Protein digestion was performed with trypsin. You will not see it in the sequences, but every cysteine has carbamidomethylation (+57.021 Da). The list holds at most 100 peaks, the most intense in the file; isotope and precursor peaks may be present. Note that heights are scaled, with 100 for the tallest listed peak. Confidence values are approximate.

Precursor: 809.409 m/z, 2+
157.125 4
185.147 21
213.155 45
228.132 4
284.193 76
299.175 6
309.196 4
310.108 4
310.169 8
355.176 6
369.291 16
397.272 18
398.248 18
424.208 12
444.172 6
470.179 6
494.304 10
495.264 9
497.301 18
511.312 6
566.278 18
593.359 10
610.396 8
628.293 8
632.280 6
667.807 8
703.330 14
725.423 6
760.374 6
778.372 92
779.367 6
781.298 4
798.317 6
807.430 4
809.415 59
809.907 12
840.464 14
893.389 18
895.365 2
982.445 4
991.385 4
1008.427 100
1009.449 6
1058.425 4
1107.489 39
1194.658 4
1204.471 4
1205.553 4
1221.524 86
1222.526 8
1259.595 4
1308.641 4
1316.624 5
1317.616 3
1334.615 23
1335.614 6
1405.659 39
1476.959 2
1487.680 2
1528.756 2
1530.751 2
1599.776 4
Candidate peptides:
1. VIAINVDDPDAANYK (confidence 0.99)
PTMs: none
Chemical formula: C71H112N18O25
Measured neutral mass: 1616.803 Da
Stretches of unproven order: V1-I2, P9-D10, Y14-K15
Assigned peaks:
m/z 1008.427: y9
m/z 778.372: y7
m/z 1221.524: y11
m/z 284.193: b3
m/z 809.415: prec^2
m/z 213.155: b2
m/z 1107.489: y10
m/z 1405.659: y13
m/z 1334.615: y12
m/z 397.272: b4
m/z 566.278: y5
m/z 893.389: y8
m/z 703.330: y13^2
m/z 840.464: b8
m/z 424.208: y3
m/z 809.907: prec^2+i
m/z 593.359: b6-NH3
m/z 494.304: b5-NH3
m/z 495.264: y4
m/z 610.396: b6
m/z 1222.526: y11+i
m/z 310.169: y2
m/z 667.807: y12^2
m/z 511.312: b5
m/z 299.175: internal AIN
m/z 444.172: internal NVDD
m/z 725.423: b7
m/z 760.374: y7-H2O
m/z 779.367: y7+i
m/z 1335.614: y12+i
m/z 1316.624: y12-H2O
m/z 1204.471: y11-NH3
m/z 228.132: internal IN
m/z 991.385: y9-NH3
m/z 1308.641: b13
m/z 1317.616: y12-H2O+i